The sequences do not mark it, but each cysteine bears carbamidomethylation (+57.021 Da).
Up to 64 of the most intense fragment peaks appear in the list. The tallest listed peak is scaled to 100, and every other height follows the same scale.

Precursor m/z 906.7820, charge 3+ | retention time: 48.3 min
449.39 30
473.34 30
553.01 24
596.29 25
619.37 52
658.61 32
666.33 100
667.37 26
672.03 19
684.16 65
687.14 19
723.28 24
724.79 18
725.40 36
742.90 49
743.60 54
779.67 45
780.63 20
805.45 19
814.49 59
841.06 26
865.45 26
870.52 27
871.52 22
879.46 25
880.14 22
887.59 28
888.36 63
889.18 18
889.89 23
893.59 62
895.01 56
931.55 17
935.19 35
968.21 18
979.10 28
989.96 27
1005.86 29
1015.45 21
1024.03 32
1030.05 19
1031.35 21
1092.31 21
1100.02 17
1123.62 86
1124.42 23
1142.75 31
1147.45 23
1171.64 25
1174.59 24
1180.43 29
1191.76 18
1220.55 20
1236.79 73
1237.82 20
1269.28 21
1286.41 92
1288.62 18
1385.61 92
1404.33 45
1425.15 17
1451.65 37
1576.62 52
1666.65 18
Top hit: MTEDNLQSEVDAATANITAAQANLVK 0.90
Formula: C112H188N32O44S
Monoisotopic mass: 2717.3178 Da
Mass error: +2.3 ppm
Source protein: Clostridial hydrophobic W (FXB42_07820, A0A5D0WNU2)
Organism: Acetobacterium wieringae
Observed mass: 2717.324 Da
Labelled peaks:
* 473.34 = y4
* 743.60 = y7
* 814.49 = y8
* 1142.75 = y11
* 1385.61 = y14
* 1147.45 = b10
* 1576.62 = b15
* 1024.03 = b20^2
* 1123.62 = b22^2
* 1180.43 = b23^2
* 1286.41 = b25^2
* 725.40 = y7-H2O
* 1031.35 = b9-NH3
* 893.59 = b17-H2O^2
* 1171.64 = b23-H2O^2

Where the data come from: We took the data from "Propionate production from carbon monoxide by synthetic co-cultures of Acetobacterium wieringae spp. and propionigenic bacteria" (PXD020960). Species in the dataset: Acetobacterium wieringae and Anaerotignum neopropionicum DSM 3847. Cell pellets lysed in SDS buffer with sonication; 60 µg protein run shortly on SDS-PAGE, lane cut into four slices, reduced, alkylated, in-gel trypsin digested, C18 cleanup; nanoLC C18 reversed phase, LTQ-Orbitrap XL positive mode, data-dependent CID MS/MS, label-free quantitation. Conditions of this sample: strain: Acetobacterium wieringae strain JM + Anaerotignum neopropionicum DSM 3847; material: cell pellet; treatment: carbon monoxide with 20 mM acetate; medium: basal medium with 1 mM formate, 0.1 g/L yeast extract, 20 mM acetate, CO/N2/CO2 (50:30:20) headspace; time: day 15; extract: SDS lysate, in-gel trypsin digest; fraction: gel slice 2. The proteins underwent trypsin digestion. Fragmentation | CID. Fragment m/z values are accurate only to about 0.5.